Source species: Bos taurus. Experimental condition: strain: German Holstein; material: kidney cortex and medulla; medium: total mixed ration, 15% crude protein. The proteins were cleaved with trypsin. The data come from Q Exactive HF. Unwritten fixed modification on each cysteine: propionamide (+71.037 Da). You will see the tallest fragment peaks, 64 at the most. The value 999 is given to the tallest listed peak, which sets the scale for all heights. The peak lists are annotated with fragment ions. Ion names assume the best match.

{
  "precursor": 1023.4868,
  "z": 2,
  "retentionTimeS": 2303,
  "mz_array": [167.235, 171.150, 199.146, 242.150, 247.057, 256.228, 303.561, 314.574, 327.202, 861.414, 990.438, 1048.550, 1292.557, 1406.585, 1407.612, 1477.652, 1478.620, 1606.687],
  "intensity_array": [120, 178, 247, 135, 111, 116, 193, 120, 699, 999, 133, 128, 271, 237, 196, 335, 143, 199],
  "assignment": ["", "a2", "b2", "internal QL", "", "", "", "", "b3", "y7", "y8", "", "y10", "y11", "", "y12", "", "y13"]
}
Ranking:
  VVQLEANCQEPCQDTVK, 99%
Mods: only the fixed ones; Theoretical neutral mass: 2044.9558 Da; Explained intensity: 75%; Source protein: Fibrinogen gamma-B chain (FGG, P12799); Organism: Bos taurus